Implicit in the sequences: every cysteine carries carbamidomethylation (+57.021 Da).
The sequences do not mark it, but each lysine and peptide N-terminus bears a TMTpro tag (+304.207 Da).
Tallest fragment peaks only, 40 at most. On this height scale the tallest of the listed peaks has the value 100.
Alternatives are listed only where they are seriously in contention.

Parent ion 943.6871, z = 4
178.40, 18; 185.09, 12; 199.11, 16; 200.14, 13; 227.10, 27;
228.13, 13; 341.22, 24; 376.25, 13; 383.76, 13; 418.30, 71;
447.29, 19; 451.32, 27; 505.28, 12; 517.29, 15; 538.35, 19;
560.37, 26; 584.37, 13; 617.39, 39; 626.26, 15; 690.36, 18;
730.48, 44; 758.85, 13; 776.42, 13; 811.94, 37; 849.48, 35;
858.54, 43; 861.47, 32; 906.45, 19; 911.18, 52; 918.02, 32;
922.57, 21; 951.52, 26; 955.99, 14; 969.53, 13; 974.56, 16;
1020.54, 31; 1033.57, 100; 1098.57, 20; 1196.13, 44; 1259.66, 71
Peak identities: 849.48 = y7+; 1033.57 = y9+; 517.29 = y9++; 1259.66 = y11+; 418.30 = b1+; 1020.54 = b6+; 584.37 = b3-H3PO4+; 922.57 = b6-H3PO4+
Candidate: IPS(ph)PLQPEMQGT(ph)PDDEPSEPEPSPSTLIYR
Conf.: 0.35
Other candidates: IPS(ph)PLQPEMQGTPDDEPS(ph)EPEPSPSTLIYR, 0.20
Neutral mass: 3770.719 Da

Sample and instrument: The sample analysed here came from Homo sapiens. The proteins had been digested by trypsin. Spectra were recorded on Orbitrap Fusion Lumos using HCD fragmentation.